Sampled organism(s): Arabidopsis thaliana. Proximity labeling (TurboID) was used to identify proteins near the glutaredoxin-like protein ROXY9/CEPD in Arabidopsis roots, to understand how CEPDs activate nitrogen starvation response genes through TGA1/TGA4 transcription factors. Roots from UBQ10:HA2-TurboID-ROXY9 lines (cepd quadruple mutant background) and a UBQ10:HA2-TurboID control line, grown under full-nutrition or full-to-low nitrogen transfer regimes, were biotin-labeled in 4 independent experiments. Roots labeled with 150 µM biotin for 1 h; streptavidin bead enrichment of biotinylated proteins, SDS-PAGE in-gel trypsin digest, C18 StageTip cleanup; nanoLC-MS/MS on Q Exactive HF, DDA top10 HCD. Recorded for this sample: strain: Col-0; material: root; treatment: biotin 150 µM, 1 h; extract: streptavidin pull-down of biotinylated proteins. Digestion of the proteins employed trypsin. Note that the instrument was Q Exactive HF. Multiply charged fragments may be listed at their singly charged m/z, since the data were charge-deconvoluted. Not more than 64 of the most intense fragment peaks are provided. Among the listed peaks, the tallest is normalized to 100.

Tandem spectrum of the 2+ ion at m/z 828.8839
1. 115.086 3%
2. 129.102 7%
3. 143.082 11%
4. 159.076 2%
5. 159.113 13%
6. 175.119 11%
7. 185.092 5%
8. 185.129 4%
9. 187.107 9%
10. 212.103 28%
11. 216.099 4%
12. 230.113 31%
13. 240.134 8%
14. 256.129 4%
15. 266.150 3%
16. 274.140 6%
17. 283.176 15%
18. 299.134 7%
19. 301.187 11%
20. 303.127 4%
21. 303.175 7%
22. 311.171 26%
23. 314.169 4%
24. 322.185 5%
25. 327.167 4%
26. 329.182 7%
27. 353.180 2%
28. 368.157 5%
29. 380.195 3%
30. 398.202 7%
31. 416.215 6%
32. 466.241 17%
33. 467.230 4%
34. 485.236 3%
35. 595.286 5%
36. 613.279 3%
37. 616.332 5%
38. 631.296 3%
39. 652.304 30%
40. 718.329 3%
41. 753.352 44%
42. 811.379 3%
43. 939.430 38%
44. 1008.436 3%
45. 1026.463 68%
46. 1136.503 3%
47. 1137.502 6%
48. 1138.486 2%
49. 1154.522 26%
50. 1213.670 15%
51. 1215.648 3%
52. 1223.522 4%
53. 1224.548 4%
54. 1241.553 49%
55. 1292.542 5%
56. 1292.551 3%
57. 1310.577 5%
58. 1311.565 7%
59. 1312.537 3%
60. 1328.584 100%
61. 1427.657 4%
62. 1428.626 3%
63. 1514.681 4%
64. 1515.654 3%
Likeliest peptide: AASVSSQSWTGEYQR
Reliability: 99%
Modifications: none
Precursor error: -0.4 ppm
Share of listed intensity explained: 82%
Bonds covered: 13 of 14
Stretches of unproven order: none
Peak assignments:
1. 115.086 3% (a2)
2. 129.102 7% (?)
3. 143.082 11% (b2)
4. 159.076 2% (internal AS)
5. 159.113 13% (internal SV-28)
6. 175.119 11% (y1)
7. 185.092 5% (?)
8. 185.129 4% (?)
9. 187.107 9% (internal SV)
10. 212.103 28% (b3-18)
11. 216.099 4% (internal SQ)
12. 230.113 31% (b3)
13. 240.134 8% (?)
14. 256.129 4% (internal SVS-18)
15. 266.150 3% (?)
16. 274.140 6% (internal SVS)
17. 283.176 15% (?)
18. 299.134 7% (?)
19. 301.187 11% (a4)
20. 303.127 4% (internal SSQ)
21. 303.175 7% (y2)
22. 311.171 26% (b4-18)
23. 314.169 4% (?)
24. 322.185 5% (?)
25. 327.167 4% (?)
26. 329.182 7% (b4)
27. 353.180 2% (?)
28. 368.157 5% (?)
29. 380.195 3% (?)
30. 398.202 7% (b5-18)
31. 416.215 6% (b5)
32. 466.241 17% (y3)
33. 467.230 4% (?)
34. 485.236 3% (b6-18)
35. 595.286 5% (y4)
36. 613.279 3% (?)
37. 616.332 5% (?)
38. 631.296 3% (?)
39. 652.304 30% (y5)
40. 718.329 3% (b8)
41. 753.352 44% (y6)
42. 811.379 3% (?)
43. 939.430 38% (y7)
44. 1008.436 3% (?)
45. 1026.463 68% (y8)
46. 1136.503 3% (y9-18)
47. 1137.502 6% (y9-17)
48. 1138.486 2% (?)
49. 1154.522 26% (y9)
50. 1213.670 15% (?)
51. 1215.648 3% (?)
52. 1223.522 4% (?)
53. 1224.548 4% (?)
54. 1241.553 49% (y10)
55. 1292.542 5% (?)
56. 1292.551 3% (?)
57. 1310.577 5% (y11-18)
58. 1311.565 7% (y11-17)
59. 1312.537 3% (?)
60. 1328.584 100% (y11)
61. 1427.657 4% (y12)
62. 1428.626 3% (?)
63. 1514.681 4% (y13)
64. 1515.654 3% (?)